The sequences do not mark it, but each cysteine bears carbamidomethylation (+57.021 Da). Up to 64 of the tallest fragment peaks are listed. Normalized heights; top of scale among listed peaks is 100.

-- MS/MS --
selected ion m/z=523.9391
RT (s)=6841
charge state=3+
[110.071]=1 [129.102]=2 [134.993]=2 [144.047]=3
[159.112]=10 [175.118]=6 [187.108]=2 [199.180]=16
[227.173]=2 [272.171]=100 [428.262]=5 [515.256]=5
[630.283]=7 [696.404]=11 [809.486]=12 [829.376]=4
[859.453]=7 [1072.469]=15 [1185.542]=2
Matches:
1. LLTRPDLMDGADPR (confidence 0.99)
Modified residues: none
Molecular formula: C66H112N20O22S
Calculated monoisotopic mass: 1568.7981 Da
Organism: Pseudomonas putida
Measured neutral mass: 1568.795 Da
Ions assigned: y2 at 272.171 | a2 at 199.180 | b7 at 809.486 | b6 at 696.404 | y6 at 630.283 | y1 at 175.118 | y5 at 515.256 | b2 at 227.173

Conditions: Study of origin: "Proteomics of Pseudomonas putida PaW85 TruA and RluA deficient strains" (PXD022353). Source species: Pseudomonas putida KT2440. Sample details: strain: PaW85 (KT2440 isogenic); material: whole cells; genotype: rluA deletion; medium: M9 glucose + casamino acids; time: mid-log phase. Cleavage enzyme: trypsin. The instrument in this experiment was LTQ Orbitrap XL.